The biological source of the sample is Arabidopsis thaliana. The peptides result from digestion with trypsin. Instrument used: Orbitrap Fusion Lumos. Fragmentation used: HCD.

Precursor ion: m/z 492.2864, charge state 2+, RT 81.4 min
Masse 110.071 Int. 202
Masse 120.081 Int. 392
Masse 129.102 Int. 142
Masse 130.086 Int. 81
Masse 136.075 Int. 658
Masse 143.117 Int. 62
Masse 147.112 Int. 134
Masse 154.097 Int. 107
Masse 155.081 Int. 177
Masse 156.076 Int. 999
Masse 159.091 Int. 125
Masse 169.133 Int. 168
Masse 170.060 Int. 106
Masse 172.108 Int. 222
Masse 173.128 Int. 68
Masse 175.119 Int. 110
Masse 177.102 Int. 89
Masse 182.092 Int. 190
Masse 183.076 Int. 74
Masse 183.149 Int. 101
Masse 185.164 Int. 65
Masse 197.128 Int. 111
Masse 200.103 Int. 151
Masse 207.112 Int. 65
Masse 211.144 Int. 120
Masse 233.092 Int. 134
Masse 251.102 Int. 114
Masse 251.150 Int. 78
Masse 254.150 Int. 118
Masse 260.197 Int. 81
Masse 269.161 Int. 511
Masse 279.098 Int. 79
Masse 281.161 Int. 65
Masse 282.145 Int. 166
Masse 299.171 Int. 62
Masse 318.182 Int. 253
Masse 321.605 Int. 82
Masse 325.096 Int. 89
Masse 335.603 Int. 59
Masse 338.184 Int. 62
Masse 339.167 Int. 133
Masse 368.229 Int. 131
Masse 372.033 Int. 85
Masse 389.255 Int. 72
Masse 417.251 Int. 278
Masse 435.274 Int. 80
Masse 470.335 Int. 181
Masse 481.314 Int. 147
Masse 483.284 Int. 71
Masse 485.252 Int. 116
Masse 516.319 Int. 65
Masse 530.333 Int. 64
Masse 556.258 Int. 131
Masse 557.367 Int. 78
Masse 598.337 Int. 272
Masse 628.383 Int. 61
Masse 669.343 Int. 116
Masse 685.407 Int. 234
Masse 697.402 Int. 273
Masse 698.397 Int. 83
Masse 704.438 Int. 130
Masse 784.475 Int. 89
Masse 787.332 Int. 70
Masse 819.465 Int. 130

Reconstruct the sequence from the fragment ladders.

The precursor sits at m/z 492.2864 with charge 2+, so the neutral mass is 982.558 Da.

y series, C-terminal end first, starting from the mass of water plus a proton (19.018):
y1 156.076: +137.058 = H
y2 269.161: +113.085 = L/I
y3 368.229: +99.068 = V
y4 481.314: +113.085 = L/I
y5 628.383: +147.069 = F
y6 685.407: +57.024 = G
y7 784.475: +99.068 = V
Spacing between the final y ion and MH+: 199.09 = a gap consistent with A + Q

b ladder from the N-terminus, baseline proton = 1.007:
b2 200.103: +199.096 = a gap consistent with A + Q
b3 299.171: +99.068 = V

Together the steps give [gap 199.096]VGFLVLH, with each open stretch written as its mass. Mass does not tell L from I, so L stands for either.

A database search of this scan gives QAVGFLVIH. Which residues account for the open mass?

Gap 199.096 -> QA (199.096)
The peptide's calculated mass is 982.560 Da.

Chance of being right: 99%
Ions assigned: H immonium (110.071); F immonium (120.081); y1+ (156.076); a2+ (172.108); b2-H2O+ (182.092); b2-NH3+ (183.076); b2+ (200.103); y2-H2O+ (251.150); y2+ (269.161); b3-H2O+ (281.161); b3-NH3+ (282.145); b3+ (299.171); internal GFL (318.182); b4-H2O+ (338.184); b4-NH3+ (339.167); y3+ (368.229); internal VGFL (417.251); y4+ (481.314); prec-H2O++ (483.284); b5-H2O+ (485.252); b6-H2O+ (598.337); y5+ (628.383); y6+ (685.407); b7-H2O+ (697.402); y7+ (784.475)